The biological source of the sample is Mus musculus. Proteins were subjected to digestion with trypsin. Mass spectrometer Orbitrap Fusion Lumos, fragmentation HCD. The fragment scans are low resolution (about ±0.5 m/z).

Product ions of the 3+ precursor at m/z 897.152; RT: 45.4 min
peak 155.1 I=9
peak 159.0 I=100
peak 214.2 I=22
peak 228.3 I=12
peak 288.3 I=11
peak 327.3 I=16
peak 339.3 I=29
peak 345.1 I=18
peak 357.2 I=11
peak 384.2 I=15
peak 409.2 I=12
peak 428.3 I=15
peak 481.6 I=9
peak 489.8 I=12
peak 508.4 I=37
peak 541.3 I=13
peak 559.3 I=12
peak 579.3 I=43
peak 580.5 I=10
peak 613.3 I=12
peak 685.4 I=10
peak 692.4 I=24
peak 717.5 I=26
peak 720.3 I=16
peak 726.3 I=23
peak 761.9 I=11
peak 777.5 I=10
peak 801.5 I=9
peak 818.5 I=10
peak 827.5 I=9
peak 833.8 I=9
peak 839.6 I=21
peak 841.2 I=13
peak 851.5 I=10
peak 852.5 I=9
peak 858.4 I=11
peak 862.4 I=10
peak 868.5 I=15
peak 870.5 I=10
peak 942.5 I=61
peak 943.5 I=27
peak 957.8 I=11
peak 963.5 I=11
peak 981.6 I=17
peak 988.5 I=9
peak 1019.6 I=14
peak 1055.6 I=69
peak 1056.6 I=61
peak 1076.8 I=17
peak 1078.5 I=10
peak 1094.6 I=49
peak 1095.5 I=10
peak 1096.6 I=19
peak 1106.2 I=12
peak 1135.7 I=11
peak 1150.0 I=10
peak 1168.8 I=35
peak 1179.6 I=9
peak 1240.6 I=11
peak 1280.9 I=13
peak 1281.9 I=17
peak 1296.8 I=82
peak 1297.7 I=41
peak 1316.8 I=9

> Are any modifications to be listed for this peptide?
No reportable modification.

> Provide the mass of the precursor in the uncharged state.
Using (m/z − 1.00728) × 3, the mass is 2688.434 Da.

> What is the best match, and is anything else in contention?
  QLFGGFSMLLWIGAILCFLAYGIR 0.99

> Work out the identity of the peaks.
159.0 = Imm-W, 214.2 = a2, 288.3 = y2, 327.3 = y3-H2O, 428.3 = b4-H2O, 508.4 = y4, 579.3 = y5, 692.4 = y6, 726.3 = b13 2+, 839.6 = y7, 851.5 = b8-NH3, 868.5 = b8, 942.5 = y8, 943.5 = y8 isotope, 963.5 = b9-H2O, 981.6 = b9, 1055.6 = y9, 1094.6 = b10, 1095.5 = b10 isotope, 1168.8 = y10, 1296.8 = y12, 1297.7 = y12 isotope

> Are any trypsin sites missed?
Zero.

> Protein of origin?
Sodium/potassium-transporting ATPase subunit alpha-1 (Atp1a1, Q8VDN2), residues 95 to 118.

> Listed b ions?
b8, b9, b10 and b13.

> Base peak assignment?
m/z 159.0: Imm-W, the immonium ion of tryptophan.